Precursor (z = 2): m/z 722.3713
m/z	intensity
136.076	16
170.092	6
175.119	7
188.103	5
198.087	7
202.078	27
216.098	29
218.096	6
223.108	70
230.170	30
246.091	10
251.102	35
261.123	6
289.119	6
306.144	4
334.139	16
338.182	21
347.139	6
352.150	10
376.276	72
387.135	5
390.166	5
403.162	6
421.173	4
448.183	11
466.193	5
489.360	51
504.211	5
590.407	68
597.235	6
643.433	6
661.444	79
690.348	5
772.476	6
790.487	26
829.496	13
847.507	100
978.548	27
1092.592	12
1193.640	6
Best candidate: SYTNMGEATLK(+229.16)
Estimated confidence: 0.99
Other candidates: none in contention
Molecular formula: C59[13C]4H103N14[15N]O21S | Calculated mass: 1442.7278 Da | Explained intensity: 87% | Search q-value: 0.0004 | Neutral mass: 1442.728 Da | Order taken from the database: S1-Y2
Labelled peaks: imm. Y at 136.076, int TN-CO at 188.103, int TN-H2O at 198.087, int TN at 216.098, int NM-CO at 218.096, a2 at 223.108, cleaved tag at 230.170, int NM at 246.091, b2 at 251.102, b3-H2O at 334.139, int TNM at 347.139, b3 at 352.150, y1 at 376.276, b4-H2O at 448.183, b4 at 466.193, y2 at 489.360, y3 at 590.407, b5 at 597.235, y4-H2O at 643.433, y4 at 661.444, y5-H2O at 772.476, y5 at 790.487, y6-H2O at 829.496, y6 at 847.507, y7 at 978.548, y8 at 1092.592, y9 at 1193.640

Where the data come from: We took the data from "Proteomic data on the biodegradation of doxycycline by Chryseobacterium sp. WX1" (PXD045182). Species sampled: Chryseobacterium sp. P567. Experimental condition: strain: WX1; material: cells; time: 24 h; medium: doxycycline degradation medium. The digest was prepared with trypsin. Tandem mass spectra were obtained on Orbitrap Exploris 480 by means of HCD fragmentation.